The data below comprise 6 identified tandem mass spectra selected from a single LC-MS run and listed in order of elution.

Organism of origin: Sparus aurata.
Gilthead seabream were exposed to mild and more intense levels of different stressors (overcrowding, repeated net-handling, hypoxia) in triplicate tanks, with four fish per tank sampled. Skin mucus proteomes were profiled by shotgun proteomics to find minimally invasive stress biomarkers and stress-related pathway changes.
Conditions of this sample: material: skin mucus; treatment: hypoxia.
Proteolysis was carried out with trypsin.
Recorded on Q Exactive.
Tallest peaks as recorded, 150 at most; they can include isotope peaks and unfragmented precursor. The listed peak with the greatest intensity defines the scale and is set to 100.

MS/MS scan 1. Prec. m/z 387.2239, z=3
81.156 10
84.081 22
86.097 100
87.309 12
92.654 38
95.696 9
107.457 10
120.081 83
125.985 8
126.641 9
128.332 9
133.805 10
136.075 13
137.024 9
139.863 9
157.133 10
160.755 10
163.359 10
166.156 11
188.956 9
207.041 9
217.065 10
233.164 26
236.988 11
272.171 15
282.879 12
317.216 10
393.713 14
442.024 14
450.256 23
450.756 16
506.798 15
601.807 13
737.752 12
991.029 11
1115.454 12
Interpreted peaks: 272.171 y2 +PR, 393.713 y7^2+, 450.256 y8^2+ +L, 506.798 y9^2+ +I, 233.164 a2, 86.097 imm(L/I), 120.081 imm(F), 450.756 y8^2+ iso1
Best match: FILATGERPR (prob. 90%)
Monoisotopic mass: 1158.6509 Da
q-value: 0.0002

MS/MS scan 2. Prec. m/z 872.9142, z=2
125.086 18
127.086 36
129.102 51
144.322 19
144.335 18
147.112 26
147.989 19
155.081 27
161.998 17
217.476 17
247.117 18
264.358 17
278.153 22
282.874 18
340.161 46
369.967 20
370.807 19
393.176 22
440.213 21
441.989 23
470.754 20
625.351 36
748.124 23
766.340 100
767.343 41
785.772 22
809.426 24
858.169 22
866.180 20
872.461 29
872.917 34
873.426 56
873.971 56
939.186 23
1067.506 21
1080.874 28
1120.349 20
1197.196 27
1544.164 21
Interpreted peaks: 147.112 y1 +K, 278.153 y2 +M, 393.176 y3 +D, 766.340 y6 +PFE, 155.081 b2 +GP, 340.161 b4 +AN, 129.102 y1-H2O, 127.086 a2, 440.213 internal PNVE, 767.343 y6 iso1
Best match: GPANPNVESIPFEDMK (prob. 90%)
Monoisotopic mass: 1743.8138 Da
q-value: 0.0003

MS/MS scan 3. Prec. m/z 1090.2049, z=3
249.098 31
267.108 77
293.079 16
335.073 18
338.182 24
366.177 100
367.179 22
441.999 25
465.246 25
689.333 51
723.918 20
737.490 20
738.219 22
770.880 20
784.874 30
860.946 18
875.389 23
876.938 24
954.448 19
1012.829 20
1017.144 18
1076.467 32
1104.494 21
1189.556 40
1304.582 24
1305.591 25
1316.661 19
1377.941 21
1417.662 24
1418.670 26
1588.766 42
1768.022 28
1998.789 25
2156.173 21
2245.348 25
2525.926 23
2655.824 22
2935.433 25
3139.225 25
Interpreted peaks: 689.333 y8, 875.389 y10 +AD, 1076.467 y12 +NS, 1189.556 y13 +L, 1304.582 y14 +D, 1417.662 y15 +L, 267.108 b2 +(+42.01)-SH, 366.177 b3 +V, 465.246 b4 +V, 784.874 b14^2+, 876.938 b16^2+ +LA, 249.098 b2-H2O, 338.182 a3, 367.179 b3 iso1, 1305.591 y14 iso1, 1418.670 y15 iso1
Best match: (+42.01)-SHVVVDNPHGLDQQLAVLDLNSADGQGGGTGR (prob. 90%)
Monoisotopic mass: 3267.5868 Da
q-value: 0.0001

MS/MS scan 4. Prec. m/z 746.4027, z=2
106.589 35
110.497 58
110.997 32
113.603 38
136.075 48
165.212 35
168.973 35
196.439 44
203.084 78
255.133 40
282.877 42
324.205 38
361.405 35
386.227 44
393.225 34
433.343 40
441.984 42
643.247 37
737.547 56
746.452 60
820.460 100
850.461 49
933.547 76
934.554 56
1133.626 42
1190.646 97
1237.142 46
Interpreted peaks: 393.225 y3 +FAR, 820.460 y7, 933.547 y8 +L, 1133.626 y10 +EA, 1190.646 y11 +G, 203.084 b2 +MA, 934.554 y8 iso1
Best match: MAVGEALTNLVFAR (prob. 90%)
Monoisotopic mass: 1490.7915 Da
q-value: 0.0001

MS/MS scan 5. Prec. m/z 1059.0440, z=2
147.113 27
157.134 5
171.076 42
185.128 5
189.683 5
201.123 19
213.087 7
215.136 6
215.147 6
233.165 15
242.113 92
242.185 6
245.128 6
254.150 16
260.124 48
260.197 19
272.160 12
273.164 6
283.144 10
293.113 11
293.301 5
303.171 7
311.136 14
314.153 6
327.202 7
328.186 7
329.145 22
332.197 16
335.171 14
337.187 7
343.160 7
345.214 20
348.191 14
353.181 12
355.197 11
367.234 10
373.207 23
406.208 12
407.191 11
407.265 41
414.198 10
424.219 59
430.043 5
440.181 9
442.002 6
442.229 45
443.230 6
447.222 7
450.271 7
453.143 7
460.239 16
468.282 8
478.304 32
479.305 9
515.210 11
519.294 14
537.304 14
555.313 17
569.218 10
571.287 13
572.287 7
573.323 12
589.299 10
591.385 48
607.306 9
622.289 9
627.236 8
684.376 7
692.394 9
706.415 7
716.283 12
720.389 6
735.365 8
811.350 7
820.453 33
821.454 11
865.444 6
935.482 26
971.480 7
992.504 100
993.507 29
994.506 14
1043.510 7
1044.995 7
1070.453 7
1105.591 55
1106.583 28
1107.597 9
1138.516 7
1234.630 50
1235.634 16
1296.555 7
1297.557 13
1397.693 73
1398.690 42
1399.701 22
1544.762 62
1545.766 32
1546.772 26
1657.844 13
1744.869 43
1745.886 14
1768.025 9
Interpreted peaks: 147.113 y1 +K, 260.197 y2 +I, 407.265 y3 +F, 478.304 y4 +A, 591.385 y5 +L, 706.415 y6 +D, 820.453 y7 +N, 935.482 y8 +D, 992.504 y9 +G, 1105.591 y10 +L, 1234.630 y11 +E, 1397.693 y12 +Y, 1544.762 y13 +F, 1657.844 y14 +L, 1744.869 y15 +S, 260.124 b3 +STA, 373.207 b4 +I, 460.239 b5 +S, 573.323 b6 +L, 720.389 b7 +F, 242.185 y2-H2O, 171.076 b2-H2O, 242.113 b3-H2O, 355.197 b4-H2O, 442.229 b5-H2O, 555.313 b6-H2O, 865.444 b8-H2O, 345.214 a4, 692.394 a7, 157.134 internal AI-CO, 185.128 internal AI, 201.123 internal IS, 254.150 internal AIS-H2O, 272.160 internal AIS, 283.144 internal FY-CO, 293.113 internal YE, 311.136 internal FY, 332.197 internal LAF, 343.160 internal NDL, 348.191 internal SLF, 414.198 internal NDLA, 440.181 internal FYE, 447.222 internal DLAF, 443.230 b5-H2O iso1, 479.305 y4 iso1, 821.454 y7 iso1, 993.507 y9 iso1, 994.506 y9 iso2, 1235.634 y11 iso1, 1398.690 y12 iso1, 1399.701 y12 iso2, 1545.766 y13 iso1, 1546.772 y13 iso2, 1745.886 y15 iso1
Best match: STAISLFYELGDNDLAFIK (prob. 99%)
Monoisotopic mass: 2116.0728 Da
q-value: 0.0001

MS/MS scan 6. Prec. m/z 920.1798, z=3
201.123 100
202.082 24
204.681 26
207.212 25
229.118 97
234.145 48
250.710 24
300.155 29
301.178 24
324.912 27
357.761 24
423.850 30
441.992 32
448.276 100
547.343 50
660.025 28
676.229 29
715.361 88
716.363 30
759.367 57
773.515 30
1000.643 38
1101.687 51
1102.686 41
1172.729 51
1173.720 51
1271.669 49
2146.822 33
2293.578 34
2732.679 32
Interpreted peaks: 234.145 y2 +SK, 448.276 y4 +TL, 547.343 y5 +V, 773.515 y7 +LI, 1000.643 y9 +NL, 1101.687 y10 +T, 1172.729 y11 +A, 229.118 b2 +DI, 300.155 b3 +A, 715.361 b7, 1271.669 b12, 201.123 a2, 202.082 internal SN, 716.363 b7 iso1, 1102.686 y10 iso1
Best match: DIATSNLPAFQLSDIATNLLIVTLSK (prob. 90%)
Monoisotopic mass: 2757.5164 Da
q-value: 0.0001